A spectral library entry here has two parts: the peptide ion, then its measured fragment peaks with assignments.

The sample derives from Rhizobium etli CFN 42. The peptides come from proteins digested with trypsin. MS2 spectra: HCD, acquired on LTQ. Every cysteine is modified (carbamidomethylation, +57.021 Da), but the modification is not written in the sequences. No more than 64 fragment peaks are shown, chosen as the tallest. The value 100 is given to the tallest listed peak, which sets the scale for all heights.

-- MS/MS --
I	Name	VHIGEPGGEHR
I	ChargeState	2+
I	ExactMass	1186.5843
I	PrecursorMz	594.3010
#m/z	relative abundance	annotation
110.072	7.2	immonium H
112.088	1.1	immonium R-NH3
129.111	4.6
131.082	1.8
159.077	1.3
164.119	2.3
166.062	20.6
175.120	11.0	y1
178.258	2.5
178.268	3.5
193.146	1.1
209.141	12.8	a2
214.083	1.6
220.109	20.2
223.156	5.9	internal-HI-CO
237.136	95.2	b2
251.152	7.6	internal-HI
253.071	3.3
272.174	1.4
281.066	7.6
288.176	2.0
289.116	1.1
312.180	12.2	y2
332.209	1.7	b3-H2O
336.168	3.5
350.220	30.3	b3
369.226	11.5
407.242	3.4	b4
437.217	5.0	internal-HIGE
446.247	1.3
465.213	1.1
476.238	1.4	y9++
497.285	1.7
508.290	3.5	a5
527.235	1.5
535.763	1.5	y10-H2O++
536.287	11.6	b5
544.768	31.2	y10++
549.242	1.3
555.267	1.8	y5
576.784	1.2
585.299	3.5	prec-H2O++
586.289	1.6
592.289	1.1
626.326	1.2
627.332	2.5
635.294	2.3	y6-NH3
652.319	54.2	y6
740.372	3.4
741.375	6.4
777.355	2.3
781.362	6.2	y7
820.371	2.0	y8-H2O
821.358	2.4	y8-NH3
838.384	83.0	y8
876.416	2.1
906.495	5.7
914.507	2.6
933.457	2.2	y9-H2O
934.444	2.8	y9-NH3
951.468	100.0	y9
996.469	1.1
1013.486	1.6	b10
1028.547	2.0
Posterior probability: 99%

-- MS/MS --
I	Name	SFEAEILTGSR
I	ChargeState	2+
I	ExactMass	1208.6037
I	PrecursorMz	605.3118
#m/z	relative abundance	annotation
120.082	7.3	immonium F
129.111	20.3
175.120	10.8	y1
178.262	16.4
183.150	6.6
185.129	3.4
201.088	8.2	internal-EA
207.114	100.0	a2
211.145	7.7
213.088	9.4
235.109	41.2	b2
270.146	12.5
277.120	5.6	internal-FE
288.157	5.0
288.205	4.0
312.121	4.1	internal-EAE-H2O
314.173	3.7	internal-AEI
319.174	14.6	y3
330.131	5.5	internal-EAE
360.157	6.1
364.152	19.3	b3
379.722	4.5
388.726	3.7
416.264	4.0
420.222	27.4	y4
435.190	6.7	b4
443.719	8.6
519.278	4.4
519.301	3.5
533.307	42.7	y5
546.222	4.7	b5-H2O
564.233	6.7	b5
579.328	15.0
588.278	6.5
646.391	42.5	y6
649.336	6.1
650.339	6.9
652.275	8.6
652.417	3.4
653.421	5.2
678.396	8.0
701.360	3.3
720.373	10.6
721.378	13.1
724.458	3.3
736.384	3.3
758.434	6.4
775.435	44.3	y7
825.466	8.5
846.472	63.7	y8
849.414	7.5
850.419	19.1
859.430	4.9
865.439	4.5
886.433	20.4
920.454	6.1
921.458	24.0
923.434	6.4
940.492	6.8
957.505	11.5	y9-H2O
975.515	66.6	y9
981.486	3.9
999.530	4.0
1034.542	3.6
Posterior probability: 99%

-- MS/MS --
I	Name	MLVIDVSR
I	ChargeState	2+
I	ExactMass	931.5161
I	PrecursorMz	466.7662
#m/z	relative abundance	annotation
110.072	8.0
120.081	9.7
129.111	11.1
136.076	3.5
143.119	1.4
156.077	8.1
158.093	1.5	y1-NH3
169.134	10.2
172.116	14.5
175.120	13.2	y1
177.103	1.7
178.260	8.8
178.270	3.2
185.166	9.8	internal-LV-CO
187.072	1.4
193.073	1.7
197.129	3.1
201.124	1.5
205.098	2.1
213.161	4.2	internal-LV
217.138	100.0	a2
225.099	3.3
225.124	1.4
233.166	1.6
243.109	6.6
245.133	42.4	b2
253.130	3.1
254.151	1.3
260.108	2.7
262.152	2.7	y2
288.203	2.1
320.681	1.4
328.188	2.7	internal-VID
335.671	3.5
344.202	8.6	b3
345.226	1.4
361.221	19.2	y3
373.193	1.8
390.179	1.4
396.164	2.2
416.265	1.3
447.201	6.7
476.248	26.5	y4
529.349	1.3
547.343	2.2
556.325	2.0
560.284	5.3
564.315	2.0
589.332	58.0	y5
632.401	2.2
633.325	1.9
635.321	1.7
646.371	1.6
648.388	5.6
670.333	3.7
671.317	7.0
688.347	2.1
688.401	89.5	y6
715.413	1.6
741.394	3.2
761.474	2.5
801.485	20.6	y7
811.472	1.5
819.388	4.5
Posterior probability: 99%